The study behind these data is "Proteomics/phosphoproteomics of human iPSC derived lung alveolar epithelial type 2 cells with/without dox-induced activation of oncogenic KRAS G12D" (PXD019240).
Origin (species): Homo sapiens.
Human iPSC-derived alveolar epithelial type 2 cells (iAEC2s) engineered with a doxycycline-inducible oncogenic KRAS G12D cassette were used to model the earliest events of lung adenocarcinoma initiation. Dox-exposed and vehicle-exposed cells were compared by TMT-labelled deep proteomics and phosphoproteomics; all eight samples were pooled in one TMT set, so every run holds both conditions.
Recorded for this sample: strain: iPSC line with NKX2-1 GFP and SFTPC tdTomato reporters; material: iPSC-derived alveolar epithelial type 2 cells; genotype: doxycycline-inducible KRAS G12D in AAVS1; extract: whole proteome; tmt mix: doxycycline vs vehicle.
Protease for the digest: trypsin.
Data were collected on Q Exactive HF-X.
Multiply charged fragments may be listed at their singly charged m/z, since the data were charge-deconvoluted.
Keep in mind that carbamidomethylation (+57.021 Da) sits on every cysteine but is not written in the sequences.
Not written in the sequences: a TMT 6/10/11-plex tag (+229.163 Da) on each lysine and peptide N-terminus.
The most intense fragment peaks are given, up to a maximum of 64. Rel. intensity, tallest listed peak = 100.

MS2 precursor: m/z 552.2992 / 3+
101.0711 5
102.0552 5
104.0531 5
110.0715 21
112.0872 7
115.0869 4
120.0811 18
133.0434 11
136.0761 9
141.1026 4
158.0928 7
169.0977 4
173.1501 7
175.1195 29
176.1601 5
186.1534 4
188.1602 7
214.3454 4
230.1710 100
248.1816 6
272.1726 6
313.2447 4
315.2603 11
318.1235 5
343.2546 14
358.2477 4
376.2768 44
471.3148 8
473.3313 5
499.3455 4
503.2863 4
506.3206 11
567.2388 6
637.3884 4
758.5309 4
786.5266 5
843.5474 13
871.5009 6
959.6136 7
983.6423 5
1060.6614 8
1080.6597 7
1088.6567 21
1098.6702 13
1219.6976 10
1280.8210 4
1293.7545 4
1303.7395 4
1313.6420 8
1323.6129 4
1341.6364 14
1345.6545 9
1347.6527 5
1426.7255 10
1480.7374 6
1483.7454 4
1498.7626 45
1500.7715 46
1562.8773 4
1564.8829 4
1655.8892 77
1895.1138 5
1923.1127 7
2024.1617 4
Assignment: LQMKEMTCR (prob. 0.99)
Modified residues: only the fixed ones
Molecular formula: C63[13C]8H125N17[15N]2O19S3
Calculated monoisotopic mass: 1653.8770 Da
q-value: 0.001
Protein: Proteasome subunit alpha type-3 (PSMA3, P25788)
Protein positions: 180-188
Organism: Homo sapiens
Measured neutral mass: 1653.876 Da
Stretches of unproven order: M3-K4, T7-C8
Peak annotations: 101.0711 is Q immonium; 102.0552 is E immonium; 104.0531 is M immonium; 112.0872 is R-NH3 immonium; 133.0434 is C(cam) immonium; 158.0928 is y1-NH3; 175.1195 is y1; 230.1710 is tag ion; 315.2603 is a1; 318.1235 is y2-NH3; 343.2546 is b1; 471.3148 is b2; 567.2388 is y4; 959.6136 is b4; 1060.6614 is a5; 1088.6567 is b5; 1219.6976 is b6